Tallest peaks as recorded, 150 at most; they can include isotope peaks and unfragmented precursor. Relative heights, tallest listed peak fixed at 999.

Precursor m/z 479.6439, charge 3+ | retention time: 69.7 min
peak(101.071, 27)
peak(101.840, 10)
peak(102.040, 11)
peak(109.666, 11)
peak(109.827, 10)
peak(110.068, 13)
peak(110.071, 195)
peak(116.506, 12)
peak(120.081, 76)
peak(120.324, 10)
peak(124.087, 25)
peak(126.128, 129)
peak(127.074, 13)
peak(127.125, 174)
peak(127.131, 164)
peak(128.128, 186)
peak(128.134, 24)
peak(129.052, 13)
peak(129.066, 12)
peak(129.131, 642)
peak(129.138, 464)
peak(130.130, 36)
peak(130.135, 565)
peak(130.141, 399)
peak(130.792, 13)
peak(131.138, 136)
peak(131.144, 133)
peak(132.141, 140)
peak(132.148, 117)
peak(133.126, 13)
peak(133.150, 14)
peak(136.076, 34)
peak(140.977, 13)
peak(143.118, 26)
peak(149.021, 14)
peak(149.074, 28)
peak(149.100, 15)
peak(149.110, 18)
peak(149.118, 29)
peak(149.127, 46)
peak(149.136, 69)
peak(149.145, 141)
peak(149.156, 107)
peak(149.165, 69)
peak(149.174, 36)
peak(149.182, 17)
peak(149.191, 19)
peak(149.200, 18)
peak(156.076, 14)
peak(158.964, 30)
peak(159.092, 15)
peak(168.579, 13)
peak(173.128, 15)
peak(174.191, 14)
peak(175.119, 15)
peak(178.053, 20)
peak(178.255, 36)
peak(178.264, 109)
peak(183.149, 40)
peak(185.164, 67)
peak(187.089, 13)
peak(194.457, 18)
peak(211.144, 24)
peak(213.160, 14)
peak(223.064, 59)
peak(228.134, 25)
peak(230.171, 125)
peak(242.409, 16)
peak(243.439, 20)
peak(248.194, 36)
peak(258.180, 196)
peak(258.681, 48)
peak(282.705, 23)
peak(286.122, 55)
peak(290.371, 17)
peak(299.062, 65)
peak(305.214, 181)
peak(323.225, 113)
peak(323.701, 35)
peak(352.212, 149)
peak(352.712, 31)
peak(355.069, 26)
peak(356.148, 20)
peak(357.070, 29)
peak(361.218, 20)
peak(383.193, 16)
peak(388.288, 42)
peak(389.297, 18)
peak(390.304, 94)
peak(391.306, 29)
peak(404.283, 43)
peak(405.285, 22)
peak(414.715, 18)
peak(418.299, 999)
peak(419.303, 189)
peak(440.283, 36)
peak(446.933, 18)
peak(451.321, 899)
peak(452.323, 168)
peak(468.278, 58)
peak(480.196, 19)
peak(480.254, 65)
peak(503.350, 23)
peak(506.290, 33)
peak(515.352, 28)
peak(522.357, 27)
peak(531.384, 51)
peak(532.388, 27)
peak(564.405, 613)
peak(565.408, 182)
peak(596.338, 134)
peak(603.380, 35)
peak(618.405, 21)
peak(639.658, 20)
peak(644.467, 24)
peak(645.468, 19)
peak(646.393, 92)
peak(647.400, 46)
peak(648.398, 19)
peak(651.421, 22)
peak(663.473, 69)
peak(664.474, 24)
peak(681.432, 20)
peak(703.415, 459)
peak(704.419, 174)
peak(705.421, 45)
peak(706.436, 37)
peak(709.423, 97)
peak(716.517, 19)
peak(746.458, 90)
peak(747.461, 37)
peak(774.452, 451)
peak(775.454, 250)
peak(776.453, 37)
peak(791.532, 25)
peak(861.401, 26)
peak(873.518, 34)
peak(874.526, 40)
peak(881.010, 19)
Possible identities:
* (tmtpro)-LPMGAVIK(tmtpro): very strong, 99%
PTMs: a TMTpro tag on the N-terminus and a TMTpro tag on K8
Chemical formula: C54[13C]14H119N11[15N]4O15S
Calculated monoisotopic mass: 1435.9082 Da
Precursor mass error: +1.2 ppm
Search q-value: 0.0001
Measured neutral mass: 1435.910 Da
Residues the ladder does not order: none
Peak annotations: GA-CO internal = 101.071; reporter = 126.128; reporter = 127.125; reporter = 127.131; reporter = 128.128; reporter = 128.134; GA internal = 129.066; reporter = 129.131; reporter = 129.138; reporter = 130.130; reporter = 130.135; reporter = 130.141; reporter = 131.138; reporter = 131.144; reporter = 132.141; reporter = 132.148; reporter = 133.150; VI-CO internal = 185.164; VI internal = 213.160; GAV internal = 228.134; y2²⁺ = 282.705; PMG internal = 286.122; tag ion = 305.214; a1 = 390.304; a1+i = 391.306; b1 = 418.299; b1+i = 419.303; y1 = 451.321; y1+i = 452.323; b2 = 515.352; y2 = 564.405; y2+i = 565.408; b3 = 646.393; b3+i = 647.400; b3+2i = 648.398; y3 = 663.473; y3+i = 664.474; b4 = 703.415; b4+i = 704.419; b4+2i = 705.421; a5 = 746.458; a5+i = 747.461; b5 = 774.452; b5+i = 775.454; b5+2i = 776.453; y5 = 791.532; b6 = 873.518

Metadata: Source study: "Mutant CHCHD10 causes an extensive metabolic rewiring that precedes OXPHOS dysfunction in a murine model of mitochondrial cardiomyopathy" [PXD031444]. Source organism: Mus musculus. Recorded for this sample: material: heart. Protein digestion was performed with trypsin. Fragment spectra were generated by HCD and measured on Orbitrap Fusion Lumos.